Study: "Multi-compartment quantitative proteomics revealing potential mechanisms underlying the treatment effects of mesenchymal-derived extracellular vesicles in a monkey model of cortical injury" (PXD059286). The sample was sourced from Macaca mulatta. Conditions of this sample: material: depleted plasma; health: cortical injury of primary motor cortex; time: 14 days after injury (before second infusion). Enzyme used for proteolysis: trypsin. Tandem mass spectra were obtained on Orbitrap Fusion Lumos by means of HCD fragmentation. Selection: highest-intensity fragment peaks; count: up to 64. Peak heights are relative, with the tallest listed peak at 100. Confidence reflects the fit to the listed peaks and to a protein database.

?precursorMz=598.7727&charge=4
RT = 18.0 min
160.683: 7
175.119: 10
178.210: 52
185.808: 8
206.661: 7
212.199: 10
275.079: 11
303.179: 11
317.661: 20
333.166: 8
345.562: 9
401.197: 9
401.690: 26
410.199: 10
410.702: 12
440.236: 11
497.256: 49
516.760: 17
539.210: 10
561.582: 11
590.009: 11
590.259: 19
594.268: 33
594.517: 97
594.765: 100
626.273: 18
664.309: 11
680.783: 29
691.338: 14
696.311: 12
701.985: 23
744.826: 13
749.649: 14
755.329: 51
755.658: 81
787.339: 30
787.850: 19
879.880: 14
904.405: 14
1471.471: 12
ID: KC(+57.02)NLGHGHKHEC(+57.02)DQGHGHQR (very high)
Modifications: carbamidomethylation on C2 and carbamidomethylation on C12
Elemental formula: C95H146N40O30S2
Theoretical neutral mass: 2391.0570 Da
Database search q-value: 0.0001
Measured neutral mass: 2391.062 Da
Order not fixed by the main ion series: N3-L4, G5-H6, G7-H8, H10-D13
Fragment matches: y1 = 175.12; y2 = 303.18; y3 = 440.24; y4 = 497.26; y5²⁺ = 317.66; y6 = 691.34; y7²⁺ = 410.20; y11²⁺ = 680.78; y12²⁺ = 744.83; y14³⁺ = 561.58; y16³⁺ = 626.27; y18³⁺ = 701.99; y19³⁺ = 755.33; b8 = 904.41; b9²⁺ = 516.76; b13²⁺ = 787.34; b15²⁺ = 879.88; y7-NH3²⁺ = 401.69; y9-NH3²⁺ = 539.21; precursor-H2O⁴⁺ = 594.27; precursor-NH3⁴⁺ = 594.52; internal C(+57.02)N = 275.08; precursor-NH3⁴⁺ iso1 = 594.77; y19³⁺ iso1 = 755.66